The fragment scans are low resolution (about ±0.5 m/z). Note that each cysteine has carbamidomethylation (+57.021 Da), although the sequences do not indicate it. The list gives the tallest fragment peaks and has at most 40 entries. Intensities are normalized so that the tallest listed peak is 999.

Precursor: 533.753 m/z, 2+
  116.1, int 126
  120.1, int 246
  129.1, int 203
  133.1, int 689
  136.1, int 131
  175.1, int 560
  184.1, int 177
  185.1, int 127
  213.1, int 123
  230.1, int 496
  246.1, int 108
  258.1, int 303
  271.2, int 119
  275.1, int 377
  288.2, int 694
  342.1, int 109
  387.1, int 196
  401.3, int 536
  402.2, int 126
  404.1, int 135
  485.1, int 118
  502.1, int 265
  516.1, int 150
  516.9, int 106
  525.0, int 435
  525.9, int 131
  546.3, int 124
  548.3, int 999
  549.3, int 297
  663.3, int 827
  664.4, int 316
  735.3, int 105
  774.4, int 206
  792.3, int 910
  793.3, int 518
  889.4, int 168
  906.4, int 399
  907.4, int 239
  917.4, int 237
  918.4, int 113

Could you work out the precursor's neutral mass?
First m/z − 1.00728, then × 2: 1065.491 Da.

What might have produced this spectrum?
CNEDFILR
Probability correct: 99%
Alternatives: none close

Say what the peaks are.
120.1	Imm-F
133.1	a1
175.1	y1
258.1	b2-NH3
271.2	y2-NH3
275.1	b2
288.2	y2
387.1	b3-NH3
401.3	y3
402.2	y3 iso1
404.1	b3
502.1	b4-NH3
525.0	prec-H2O 2+
548.3	y4
549.3	y4 iso1
663.3	y5
664.4	y5 iso1
774.4	y6-H2O
792.3	y6
793.3	y6 iso1
889.4	y7-NH3
906.4	y7
907.4	y7 iso1

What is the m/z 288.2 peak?
Assignment for m/z 288.2: y2, i.e. the last 2 residues (LR), charge 1+.

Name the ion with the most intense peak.
The ion observed at m/z 548.3 is y4. It represents the last 4 residues (FILR), charge 1+.

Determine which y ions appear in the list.
y1, y2, y3, y4, y5, y6 and y7.